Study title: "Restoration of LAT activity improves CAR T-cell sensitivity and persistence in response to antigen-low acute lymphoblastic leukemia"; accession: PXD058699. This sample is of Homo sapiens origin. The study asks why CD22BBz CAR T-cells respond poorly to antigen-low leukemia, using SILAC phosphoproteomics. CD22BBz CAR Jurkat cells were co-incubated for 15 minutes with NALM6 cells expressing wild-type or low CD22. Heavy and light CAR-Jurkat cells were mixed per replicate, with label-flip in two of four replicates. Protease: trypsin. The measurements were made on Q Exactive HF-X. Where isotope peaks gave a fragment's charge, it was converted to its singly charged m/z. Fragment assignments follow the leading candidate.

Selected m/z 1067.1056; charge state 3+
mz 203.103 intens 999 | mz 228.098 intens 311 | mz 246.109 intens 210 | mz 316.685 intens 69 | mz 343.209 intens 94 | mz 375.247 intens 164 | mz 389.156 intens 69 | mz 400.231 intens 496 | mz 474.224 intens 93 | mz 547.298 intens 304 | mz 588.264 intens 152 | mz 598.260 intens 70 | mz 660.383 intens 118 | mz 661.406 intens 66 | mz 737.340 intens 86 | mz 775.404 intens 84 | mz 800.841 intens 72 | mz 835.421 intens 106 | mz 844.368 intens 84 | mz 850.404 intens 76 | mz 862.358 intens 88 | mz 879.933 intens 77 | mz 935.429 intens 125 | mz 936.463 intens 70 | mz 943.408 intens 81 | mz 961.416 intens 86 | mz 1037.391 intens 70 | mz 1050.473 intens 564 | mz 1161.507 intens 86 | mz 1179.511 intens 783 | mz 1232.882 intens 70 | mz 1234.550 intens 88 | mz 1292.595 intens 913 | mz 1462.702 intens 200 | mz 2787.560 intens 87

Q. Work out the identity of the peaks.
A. {"b3-H2O": 228.098, "b3": 246.109, "y3": 343.209, "y4": 400.231, "b5": 474.224, "y5": 547.298, "y6": 660.383, "y7": 775.404, "b8": 862.358, "y9": 1050.473, "y10-H2O": 1161.507, "y10": 1179.511, "y22-H3PO4(2+)": 1234.550, "y11": 1292.595, "y13": 1462.702}

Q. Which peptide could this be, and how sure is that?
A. ASSDLC[+57.0215]DLVS[+79.9663]NQS[+79.9663]AEGLLEDC[+57.0215]DLFGPAR - high

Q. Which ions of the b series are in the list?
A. b3, b5 and b8.

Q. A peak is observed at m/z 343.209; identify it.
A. The ion y3 accounts for m/z 343.209: the last 3 residues (PAR), charge 1+.